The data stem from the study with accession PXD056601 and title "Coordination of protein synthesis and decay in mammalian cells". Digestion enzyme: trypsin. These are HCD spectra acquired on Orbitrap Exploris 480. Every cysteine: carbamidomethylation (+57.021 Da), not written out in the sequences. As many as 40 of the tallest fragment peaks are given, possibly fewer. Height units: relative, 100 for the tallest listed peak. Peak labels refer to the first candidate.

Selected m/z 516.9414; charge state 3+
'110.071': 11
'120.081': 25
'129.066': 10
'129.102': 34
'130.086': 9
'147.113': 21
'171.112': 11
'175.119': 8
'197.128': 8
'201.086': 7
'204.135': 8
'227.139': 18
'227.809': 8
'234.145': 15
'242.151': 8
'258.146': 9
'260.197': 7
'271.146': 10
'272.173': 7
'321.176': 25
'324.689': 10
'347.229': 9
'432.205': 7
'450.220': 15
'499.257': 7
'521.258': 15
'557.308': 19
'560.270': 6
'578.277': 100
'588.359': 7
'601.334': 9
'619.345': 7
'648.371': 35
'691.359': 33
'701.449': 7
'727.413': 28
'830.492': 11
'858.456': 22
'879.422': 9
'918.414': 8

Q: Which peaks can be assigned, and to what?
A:
internal GA	129.07
y1-H2O	129.10
y1-NH3	130.09
y1	147.11
internal LG	171.11
internal AE	201.09
y2	234.15
internal LGA	242.15
b2	258.15
y3	321.18
y4-H2O	432.21
y4	450.22
y5	521.26
b4	557.31
y6-H2O	560.27
y6	578.28
y7	691.36
b6	727.41
b7	858.46
y9	879.42

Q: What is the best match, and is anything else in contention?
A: KEWLLGMLGAESSK [very high, 99%]

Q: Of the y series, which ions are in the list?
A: y1, y2, y3, y4, y5, y6, y7 and y9.

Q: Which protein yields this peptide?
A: DNA topoisomerase 2-alpha (Top2a, Q01320), residues 1033 to 1046.

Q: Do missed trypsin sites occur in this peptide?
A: 1 missed: after K1.

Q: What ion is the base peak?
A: The signal at m/z 578.277 is annotated y6: the last 6 residues (GAESSK), charge 1+.